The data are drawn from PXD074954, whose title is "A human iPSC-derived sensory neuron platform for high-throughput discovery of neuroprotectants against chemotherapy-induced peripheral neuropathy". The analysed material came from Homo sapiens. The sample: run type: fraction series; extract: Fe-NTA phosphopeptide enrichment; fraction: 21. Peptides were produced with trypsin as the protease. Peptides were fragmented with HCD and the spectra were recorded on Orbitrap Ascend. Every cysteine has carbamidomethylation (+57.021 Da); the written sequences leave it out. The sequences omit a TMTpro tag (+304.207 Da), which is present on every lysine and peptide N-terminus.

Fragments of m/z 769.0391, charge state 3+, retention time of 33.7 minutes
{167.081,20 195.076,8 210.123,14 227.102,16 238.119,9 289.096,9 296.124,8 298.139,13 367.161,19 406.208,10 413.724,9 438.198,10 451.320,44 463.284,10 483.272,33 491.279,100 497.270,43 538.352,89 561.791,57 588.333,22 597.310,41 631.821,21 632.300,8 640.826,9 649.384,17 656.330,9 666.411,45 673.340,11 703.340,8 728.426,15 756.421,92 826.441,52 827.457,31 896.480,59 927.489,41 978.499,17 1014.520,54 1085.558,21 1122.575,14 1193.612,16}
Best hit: GEPPAAS(ph)PEASTCQSK (confidence 99%)
Formula: C81[13C]14H156N21[15N]4O36PS
Monoisotopic mass: 2304.0954 Da
Precursor mass error: +0.0 ppm
Cleavages seen: 12 of 15
Observed mass: 2304.095 Da
Order not fixed by the main ion series: G1-E2, P4-A5, P8-E9
Marked peaks: 491.279: b2, 756.421: b5, 538.352: y2, 896.480: b7-H3PO4, 1014.520: y6, 826.441: y4, 666.411: y3, 451.320: y1, 927.489: y5, 827.457: b6, 588.333: b3, 1085.558: y7, 649.384: y3-NH3, 1193.612: b10-H3PO4, 227.102: EP internal, 728.426: a5, 1122.575: b9-H3PO4, 298.139: PEA internal, 463.284: a2, 413.724: y4(2+), 289.096: CQ internal, 656.330: y9(2+)